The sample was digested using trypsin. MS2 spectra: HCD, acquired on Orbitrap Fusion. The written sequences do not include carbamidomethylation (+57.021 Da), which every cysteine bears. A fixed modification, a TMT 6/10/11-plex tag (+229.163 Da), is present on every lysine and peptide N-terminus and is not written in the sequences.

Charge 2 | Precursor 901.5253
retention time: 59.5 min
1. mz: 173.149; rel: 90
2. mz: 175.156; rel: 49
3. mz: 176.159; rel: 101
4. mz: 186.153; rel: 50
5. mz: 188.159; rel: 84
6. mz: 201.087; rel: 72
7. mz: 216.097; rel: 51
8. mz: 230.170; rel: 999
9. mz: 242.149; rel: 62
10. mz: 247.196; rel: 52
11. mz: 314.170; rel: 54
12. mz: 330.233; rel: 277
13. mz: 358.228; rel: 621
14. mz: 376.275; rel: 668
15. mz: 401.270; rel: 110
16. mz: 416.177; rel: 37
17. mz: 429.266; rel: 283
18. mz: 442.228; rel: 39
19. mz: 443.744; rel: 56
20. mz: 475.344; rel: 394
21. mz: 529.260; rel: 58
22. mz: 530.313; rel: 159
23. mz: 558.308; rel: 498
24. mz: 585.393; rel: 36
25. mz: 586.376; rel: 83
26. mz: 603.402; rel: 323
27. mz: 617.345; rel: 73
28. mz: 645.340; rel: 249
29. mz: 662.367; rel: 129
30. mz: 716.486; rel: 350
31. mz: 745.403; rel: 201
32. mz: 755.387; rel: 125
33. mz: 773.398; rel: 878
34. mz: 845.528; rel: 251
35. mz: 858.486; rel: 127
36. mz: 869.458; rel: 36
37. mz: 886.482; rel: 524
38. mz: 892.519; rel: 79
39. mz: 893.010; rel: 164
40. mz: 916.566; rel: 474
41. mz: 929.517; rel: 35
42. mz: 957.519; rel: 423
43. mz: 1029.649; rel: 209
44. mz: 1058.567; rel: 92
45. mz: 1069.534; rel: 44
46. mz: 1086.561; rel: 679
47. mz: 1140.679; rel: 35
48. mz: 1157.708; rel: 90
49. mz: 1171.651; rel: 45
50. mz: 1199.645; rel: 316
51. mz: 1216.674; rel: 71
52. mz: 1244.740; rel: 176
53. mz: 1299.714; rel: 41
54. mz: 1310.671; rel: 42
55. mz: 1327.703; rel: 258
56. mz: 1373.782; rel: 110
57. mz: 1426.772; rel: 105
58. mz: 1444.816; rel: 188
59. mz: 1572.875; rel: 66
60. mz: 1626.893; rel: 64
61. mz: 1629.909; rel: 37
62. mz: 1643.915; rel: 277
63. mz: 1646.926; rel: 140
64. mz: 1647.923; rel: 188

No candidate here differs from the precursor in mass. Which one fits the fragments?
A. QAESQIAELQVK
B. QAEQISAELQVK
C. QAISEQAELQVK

Option: A; peptide: QAESQIAELQVK. Matched b and y ions: 22 for A, 18 for B and 16 for C.

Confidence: 0.99
Ions assigned:
mz,ion
201.087,AE internal
216.097,SQ internal
230.170,whole tag
242.149,QI internal
314.170,IAE internal
330.233,a1+
358.228,b1+
376.275,y1+
401.270,a2+
416.177,AESQ internal
429.266,b2+
442.228,QIAE internal
475.344,y2+
530.313,a3+
558.308,b3+
585.393,y3-H2O+
586.376,y3-NH3+
603.402,y3+
617.345,a4+
645.340,b4+
716.486,y4+
745.403,a5+
755.387,b5-H2O+
773.398,b5+
845.528,y5+
858.486,a6+
869.458,b6-NH3+
886.482,b6+
892.519,parent-H2O++
893.010,parent-NH3++
916.566,y6+
957.519,b7+
1029.649,y7+
1058.567,a8+
1069.534,b8-NH3+
1086.561,b8+
1140.679,y8-NH3+
1157.708,y8+
1171.651,a9+
1199.645,b9+
1244.740,y9+
1299.714,a10+
1310.671,b10-NH3+
1327.703,b10+
1373.782,y10+
1426.772,b11+
1444.816,y11+